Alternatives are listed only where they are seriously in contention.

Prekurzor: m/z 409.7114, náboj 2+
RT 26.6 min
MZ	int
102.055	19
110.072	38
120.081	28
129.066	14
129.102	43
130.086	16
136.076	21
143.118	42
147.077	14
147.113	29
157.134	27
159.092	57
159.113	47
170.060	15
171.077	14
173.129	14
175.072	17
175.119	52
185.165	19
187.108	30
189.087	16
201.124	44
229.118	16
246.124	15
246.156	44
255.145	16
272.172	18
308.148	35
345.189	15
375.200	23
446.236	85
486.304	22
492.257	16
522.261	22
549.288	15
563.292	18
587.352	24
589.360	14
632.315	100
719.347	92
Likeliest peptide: VSWAEAR
Confidence: 0.99
Modifications: none
Elemental formula: C36H55N11O11
Theoretical neutral mass: 817.4083 Da
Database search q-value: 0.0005
Taxon: Mus musculus
Precursor neutral mass: 817.408 Da
Order not shown by the fragments: none
Identified fragments: 175.119 = y1+, 246.156 = y2+, 375.200 = y3+, 446.236 = y4+, 632.315 = y5+, 719.347 = y6+, 187.108 = b2+, 308.148 = y5-NH3++, 159.113 = a2+, 345.189 = a3+, 102.055 = imm E, 159.092 = imm W

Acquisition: Sample source (organism): Mus musculus. The protease here was trypsin. Instrument and fragmentation method: Q Exactive HF, HCD.